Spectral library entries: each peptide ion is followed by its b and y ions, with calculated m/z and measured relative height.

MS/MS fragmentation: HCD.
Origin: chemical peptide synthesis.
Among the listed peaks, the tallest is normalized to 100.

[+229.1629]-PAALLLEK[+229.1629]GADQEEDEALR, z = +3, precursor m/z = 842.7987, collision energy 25
```
175.1190	18.99 <y1>
359.2401	12.00 <y3>
398.2601	5.00 <b2>
469.2972	7.00 <b3>
488.2827	52.98 <y4>
582.3813	9.00 <b4>
603.3097	8.00 <y5>
647.9286	14.00 <b8++>
676.4393	8.00 <b9++>
695.4653	7.00 <b5>
711.9579	10.00 <b10++>
732.3522	5.00 <y6>
769.4713	100.00 <b11++>
795.4020	30.00 <y12++>
808.5494	8.00 <b6>
833.5006	24.00 <b12++>
859.9233	7.00 <y13++>
898.0219	16.00 <b13++>
916.4654	8.00 <y14++>
937.5920	11.00 <b7>
962.5432	12.00 <b14++>
973.0074	17.00 <y15++>
989.4534	62.01 <y8>
1020.0567	68.99 <b15++>
1029.5494	9.00 <y16++>
1065.0680	11.00 <y17++>
1084.5780	21.00 <b16++>
1104.4803	6.00 <y9>
1120.0966	15.00 <b17++>
1176.6385	20.00 <b18++>
1232.5389	9.00 <y11>
```

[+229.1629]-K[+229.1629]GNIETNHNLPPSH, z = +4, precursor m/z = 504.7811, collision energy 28
```
156.0768	42.99 <y1>
219.1108	1.00 <y4++>
243.1088	4.00 <y2>
340.1616	9.00 <y3>
401.2037	8.00 <y7++>
436.2919	3.00 <b4++>
437.2143	68.99 <y4>
451.5944	28.00 <b8+++>
489.6087	100.00 <b9+++>
527.3034	50.98 <b10+++>
550.2984	15.00 <y5>
551.3370	7.00 <b6++>
559.6543	7.00 <b11+++>
608.3585	56.98 <b7++>
621.0159	5.00 <b13+++>
664.3413	9.00 <y6>
676.8880	9.00 <b8++>
733.9094	9.00 <b9++>
790.4515	16.00 <b10++>
```

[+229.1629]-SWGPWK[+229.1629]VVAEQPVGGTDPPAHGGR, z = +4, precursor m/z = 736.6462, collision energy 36
```
175.1190	5.00 <y1>
213.6140	4.00 <y4++>
289.1619	5.00 <y3>
297.6590	10.00 <y6++>
317.2022	3.00 <b1>
346.1854	43.99 <y7++>
426.2208	3.00 <y4>
497.2579	5.00 <y5>
503.2816	2.00 <b2>
511.2441	1.00 <y11++>
560.3030	7.00 <b3>
594.3107	20.00 <y6>
600.8502	32.01 <b6++>
609.3047	3.00 <y13++>
650.3843	41.99 <b7++>
691.3634	100.00 <y7>
699.9185	40.99 <b8++>
701.0499	2.00 <y19+++>
735.4371	28.00 <b9++>
799.9584	38.99 <b10++>
806.3904	3.00 <y8>
843.4351	2.00 <b5>
863.9877	58.01 <b11++>
912.5141	2.00 <b12++>
962.0483	7.00 <b13++>
964.4595	4.00 <y10>
990.5590	4.00 <b14++>
1021.4810	22.00 <y11>
1120.5494	3.00 <y12>
1127.1071	6.00 <b17++>
1217.6022	6.00 <y13>
1299.7614	3.00 <b7>
1598.9095	1.00 <b10>
```

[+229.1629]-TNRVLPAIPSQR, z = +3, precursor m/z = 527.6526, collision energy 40
```
175.1190	83.01 <y1>
244.1348	10.00 <y4++>
301.1846	56.98 <b3++>
303.1775	7.00 <y2>
331.2179	15.00 <b1>
350.7188	14.00 <b4++>
384.7218	5.00 <y7++>
390.2096	8.00 <y3>
407.2608	21.00 <b5++>
445.2608	11.00 <b2>
455.7872	20.00 <b6++>
487.2623	79.00 <y4>
491.3058	85.01 <b7++>
547.8478	43.99 <b8++>
596.3742	5.00 <b9++>
600.3464	17.00 <y5>
601.3619	6.00 <b3>
639.8902	6.00 <b10++>
671.3835	23.00 <y6>
700.4304	4.00 <b4>
703.9195	9.00 <b11++>
768.4363	100.00 <y7>
813.5144	6.00 <b5>
881.5203	21.00 <y8>
910.5671	7.00 <b6>
980.5887	14.00 <y9>
981.6043	30.00 <b7>
1094.6884	9.00 <b8>
```

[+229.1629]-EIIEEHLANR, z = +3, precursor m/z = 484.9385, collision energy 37
```
175.1190	18.99 <y1>
289.1619	6.00 <y2>
305.6746	18.99 <y5++>
359.2128	43.99 <b1>
360.1990	56.01 <y3>
370.1959	2.00 <y6++>
434.7172	1.00 <y7++>
472.2969	85.01 <b2>
473.2831	100.00 <y4>
490.7661	16.00 <b6++>
547.3082	2.00 <b7++>
547.8013	1.00 <y9++>
585.3809	50.00 <b3>
610.3420	31.01 <y5>
714.4235	66.99 <b4>
739.3846	15.00 <y6>
843.4661	60.01 <b5>
868.4272	14.00 <y7>
980.5250	1.00 <b6>
981.5112	5.00 <y8>
1094.5953	2.00 <y9>
```

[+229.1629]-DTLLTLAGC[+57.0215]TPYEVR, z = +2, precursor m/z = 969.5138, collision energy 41
```
175.1190	93.02 <y1>
274.1874	50.98 <y2>
345.1971	100.00 <b1>
446.2448	99.02 <b2>
559.3289	75.00 <b3>
663.3461	32.01 <y5>
672.4130	52.98 <b4>
773.4606	54.98 <b5>
886.5447	17.00 <b6>
957.5818	16.00 <b7>
981.4459	13.00 <y8>
1052.4829	17.00 <y9>
1165.5670	18.01 <y10>
1266.6147	15.00 <y11>
1379.6987	11.00 <y12>
```